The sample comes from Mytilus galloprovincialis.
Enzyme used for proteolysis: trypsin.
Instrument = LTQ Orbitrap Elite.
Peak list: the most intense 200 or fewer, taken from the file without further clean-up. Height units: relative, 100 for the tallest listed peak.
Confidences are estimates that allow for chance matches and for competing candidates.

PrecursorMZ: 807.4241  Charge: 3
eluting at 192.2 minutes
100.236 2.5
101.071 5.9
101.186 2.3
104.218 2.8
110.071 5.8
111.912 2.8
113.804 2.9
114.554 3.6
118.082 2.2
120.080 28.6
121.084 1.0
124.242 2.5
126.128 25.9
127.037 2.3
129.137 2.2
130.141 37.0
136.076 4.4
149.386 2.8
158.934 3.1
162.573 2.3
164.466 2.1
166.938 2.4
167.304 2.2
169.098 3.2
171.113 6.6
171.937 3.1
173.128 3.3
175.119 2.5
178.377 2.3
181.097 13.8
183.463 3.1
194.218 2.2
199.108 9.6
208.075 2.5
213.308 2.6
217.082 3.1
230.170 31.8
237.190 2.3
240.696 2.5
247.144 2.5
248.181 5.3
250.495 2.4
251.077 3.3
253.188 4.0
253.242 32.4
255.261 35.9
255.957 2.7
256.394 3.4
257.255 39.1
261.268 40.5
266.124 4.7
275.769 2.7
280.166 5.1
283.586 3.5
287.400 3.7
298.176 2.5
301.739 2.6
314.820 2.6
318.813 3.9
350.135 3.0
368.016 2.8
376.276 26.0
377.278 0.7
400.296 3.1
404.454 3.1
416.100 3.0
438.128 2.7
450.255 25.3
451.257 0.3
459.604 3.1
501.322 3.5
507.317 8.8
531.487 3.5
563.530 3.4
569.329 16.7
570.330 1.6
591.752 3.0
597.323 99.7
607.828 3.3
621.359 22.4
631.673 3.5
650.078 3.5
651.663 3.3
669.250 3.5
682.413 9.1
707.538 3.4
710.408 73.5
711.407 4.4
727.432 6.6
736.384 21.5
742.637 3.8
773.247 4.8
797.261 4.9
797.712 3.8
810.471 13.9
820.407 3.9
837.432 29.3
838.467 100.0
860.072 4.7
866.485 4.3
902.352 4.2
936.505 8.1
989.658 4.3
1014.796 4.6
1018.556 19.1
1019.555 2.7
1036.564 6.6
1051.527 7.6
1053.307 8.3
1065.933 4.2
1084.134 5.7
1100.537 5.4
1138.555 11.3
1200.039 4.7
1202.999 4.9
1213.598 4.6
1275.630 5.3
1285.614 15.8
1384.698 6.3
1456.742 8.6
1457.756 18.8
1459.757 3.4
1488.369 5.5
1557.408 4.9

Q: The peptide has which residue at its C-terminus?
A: Lysine, i.e. K.

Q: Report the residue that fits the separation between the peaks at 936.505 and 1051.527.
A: The match is aspartate (D): gap 115.022, residue mass 115.027.

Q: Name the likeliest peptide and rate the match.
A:
1. [TMT6plex]-GYFIQPTVFSDVTDNMK[TMT6plex]	firm

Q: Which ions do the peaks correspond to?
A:
* 101.07 = Imm-Q
* 120.08 = Imm-F
* 121.08 = Imm-F isotope
* 126.13 = tag reporter
* 129.14 = tag reporter
* 130.14 = tag reporter
* 136.08 = Imm-Y
* 171.11 = internal-PT-CO
* 181.10 = internal-PT-H2O
* 199.11 = internal-PT
* 217.08 = internal-TD
* 230.17 = cleaved tag
* 247.14 = internal-VF
* 280.17 = internal-PTV-H2O
* 298.18 = internal-PTV
* 350.14 = internal-FSD
* 376.28 = y1
* 377.28 = y1 isotope
* 450.26 = b2
* 451.26 = b2 isotope
* 507.32 = y2
* 569.33 = a3
* 570.33 = a3 isotope
* 597.32 = b3
* 621.36 = y3
* 682.41 = a4
* 710.41 = b4
* 711.41 = b4 isotope
* 736.38 = y4
* 810.47 = a5
* 820.41 = y5-NH3
* 837.43 = y5
* 838.47 = b5
* 936.51 = y6
* 1018.56 = b7-H2O
* 1019.56 = b7-H2O isotope
* 1036.56 = b7
* 1051.53 = y7
* 1138.56 = y8
* 1384.70 = y10

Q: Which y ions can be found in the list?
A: y1, y2, y3, y4, y5, y6, y7, y8 and y10.